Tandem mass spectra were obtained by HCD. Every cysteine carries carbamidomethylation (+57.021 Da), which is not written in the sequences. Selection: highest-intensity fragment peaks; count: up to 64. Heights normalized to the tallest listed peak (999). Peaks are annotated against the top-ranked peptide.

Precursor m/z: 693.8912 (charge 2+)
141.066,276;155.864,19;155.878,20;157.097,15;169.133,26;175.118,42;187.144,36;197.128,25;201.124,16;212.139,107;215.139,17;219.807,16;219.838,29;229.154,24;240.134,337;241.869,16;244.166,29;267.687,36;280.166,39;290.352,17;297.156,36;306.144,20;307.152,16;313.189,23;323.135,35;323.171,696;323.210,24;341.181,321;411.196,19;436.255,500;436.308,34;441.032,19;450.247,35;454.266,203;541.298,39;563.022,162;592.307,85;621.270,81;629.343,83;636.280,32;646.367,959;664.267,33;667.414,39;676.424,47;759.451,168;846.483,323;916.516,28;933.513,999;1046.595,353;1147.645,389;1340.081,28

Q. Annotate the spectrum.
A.
b1 141.066
internal-PV-CO 169.133
y1 175.118
internal-TL-CO 187.144
internal-PV 197.128
internal-VT 201.124
a2 212.139
internal-TL 215.139
b2 240.134
a3 313.189
b3-H2O 323.171
b3 341.181
b4-H2O 436.255
y3 450.247
b4 454.266
b5 541.298
y5-NH3 629.343
y5 646.367
y6 759.451
y7 846.483
y8 933.513
y9 1046.595
y10 1147.645

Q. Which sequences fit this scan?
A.
1. (+43.01)-PVTLSSIPVFQR | 0.99

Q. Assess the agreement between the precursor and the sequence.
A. The calculated m/z comes out at 693.8906, for an error of +0.8 ppm.

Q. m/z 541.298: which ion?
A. At m/z 541.298: b5, corresponding to the first 5 residues (PVTLS), charge 1+.

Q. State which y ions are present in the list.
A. y1, y3, y5, y6, y7, y8, y9 and y10.

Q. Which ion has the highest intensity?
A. The ion observed at m/z 933.513 is y8. It represents the last 8 residues (SSIPVFQR), charge 1+.